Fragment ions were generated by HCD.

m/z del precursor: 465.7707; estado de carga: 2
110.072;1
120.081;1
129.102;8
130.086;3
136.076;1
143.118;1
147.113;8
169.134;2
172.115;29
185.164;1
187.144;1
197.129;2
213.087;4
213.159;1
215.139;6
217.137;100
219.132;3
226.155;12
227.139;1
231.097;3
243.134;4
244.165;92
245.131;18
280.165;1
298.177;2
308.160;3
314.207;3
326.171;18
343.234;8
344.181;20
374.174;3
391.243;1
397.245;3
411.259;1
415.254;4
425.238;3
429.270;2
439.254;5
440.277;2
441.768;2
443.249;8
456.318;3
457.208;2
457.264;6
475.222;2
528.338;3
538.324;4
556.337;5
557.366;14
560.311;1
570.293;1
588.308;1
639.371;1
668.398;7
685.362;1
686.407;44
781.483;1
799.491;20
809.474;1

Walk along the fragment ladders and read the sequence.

The 2+ precursor ion, m/z 465.7707, has neutral mass 929.527 Da.

y ladder as read from the C-terminus, with water plus a proton (19.018) as the base:
y1 147.113: +128.095 = K
y2 244.165: +97.052 = P
y3 343.234: +99.069 = V
y4 456.318: +113.084 = L/I
y5 557.366: +101.048 = T
y6 686.407: +129.041 = E
y7 799.491: +113.084 = L/I
From the last y ion up to MH+: 131.04 = M

b ions read from the N-terminal end; the starting point is a proton (1.007):
b2 245.131: +244.124 = a gap that could be F + P, or L/I + M
b3 374.174: +129.043 = E
b4 475.222: +101.048 = T
b5 588.308: +113.086 = L/I
End of the b ladder to MH+ - H2O: 324.22 = a gap of unknown composition

The sequence assigned to this spectrum is MLETLVPK, and its computed mass is 929.526 Da. The mass differences alone cannot distinguish L from I.

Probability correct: 99%
Identified fragments:
ion	m/z
y1-18	129.102
y1-17	130.086
y1	147.113
int VP-28	169.134
int LV-28	185.164
int TL-28	187.144
int VP	197.129
int ET-18	213.087
int LV	213.159
int TL	215.139
a2	217.137
y2-18	226.155
y2-17	227.139
int ET	231.097
int LE	243.134
y2	244.165
b2	245.131
int TLV	314.207
int LET-18	326.171
y3	343.234
int LET	344.181
b3	374.174
y7-18(2+)	391.243
int TLVP	411.259
int ETLV	443.249
y4	456.318
b4-18	457.208
int LETL	457.264
b4	475.222
y5	557.366
a5	560.311
b5-18	570.293
b5	588.308
y6-18	668.398
y6	686.407
y7-18	781.483
y7	799.491